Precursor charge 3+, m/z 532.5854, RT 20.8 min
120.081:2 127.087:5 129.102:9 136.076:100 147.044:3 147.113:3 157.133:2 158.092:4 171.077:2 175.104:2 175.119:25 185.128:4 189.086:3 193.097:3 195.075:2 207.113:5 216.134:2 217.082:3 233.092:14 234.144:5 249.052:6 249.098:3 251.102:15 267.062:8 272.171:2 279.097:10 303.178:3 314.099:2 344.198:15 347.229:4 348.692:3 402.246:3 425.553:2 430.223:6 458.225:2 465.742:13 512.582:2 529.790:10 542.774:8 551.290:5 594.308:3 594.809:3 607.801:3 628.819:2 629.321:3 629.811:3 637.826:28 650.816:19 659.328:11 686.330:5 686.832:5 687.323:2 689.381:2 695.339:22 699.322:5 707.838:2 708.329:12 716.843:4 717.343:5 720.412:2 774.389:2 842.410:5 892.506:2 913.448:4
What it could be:
* YDSEK[Carbamyl]AGDREVQR - leaning
Measured neutral mass: 1594.734 Da
Assigned peaks:
120.081 2 none
127.087 5 none
129.102 9 none
136.076 100 Imm-Y
147.044 3 none
147.113 3 none
157.133 2 none
158.092 4 y1-NH3
171.077 2 none
175.104 2 none
175.119 25 y1
185.128 4 none
189.086 3 internal SE-CO
193.097 3 none
195.075 2 none
207.113 5 none
216.134 2 none
217.082 3 internal SE
233.092 14 none
234.144 5 none
249.052 6 none
249.098 3 none
251.102 15 a2
267.062 8 none
272.171 2 none
279.097 10 b2
303.178 3 y2
314.099 2 none
344.198 15 y5 2+
347.229 4 none
348.692 3 none
402.246 3 y3
425.553 2 none
430.223 6 y7 2+
458.225 2 none
465.742 13 y8 2+
512.582 2 none
529.790 10 none
542.774 8 y9-NH3 2+
551.290 5 y9 2+
594.308 3 none
594.809 3 none
607.801 3 none
628.819 2 none
629.321 3 none
629.811 3 none
637.826 28 none
650.816 19 y11-NH3 2+
659.328 11 y11 2+
686.330 5 none
686.832 5 none
687.323 2 none
689.381 2 none
695.339 22 none
699.322 5 none
707.838 2 y12-H2O 2+
708.329 12 y12-NH3 2+
716.843 4 y12 2+
717.343 5 y12 2+ isotope
720.412 2 none
774.389 2 none
842.410 5 y7-NH3
892.506 2 none
913.448 4 y8-NH3

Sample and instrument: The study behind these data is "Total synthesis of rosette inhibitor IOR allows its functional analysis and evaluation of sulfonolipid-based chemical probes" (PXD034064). The study examines the function and protein binding partners of the bacterial sulfonolipid IOR-1A, an inhibitor of rosette formation in the choanoflagellate Salpingoeca rosetta. Synthetic photoaffinity IOR probes were applied to live cells or lysates of S. rosetta and of the bacteria Algoriphagus machipongonensis and Echinicola pacifica. After UV crosslinking, probe-bound proteins were enriched and identified by chemical proteomics. Digestion was done with trypsin.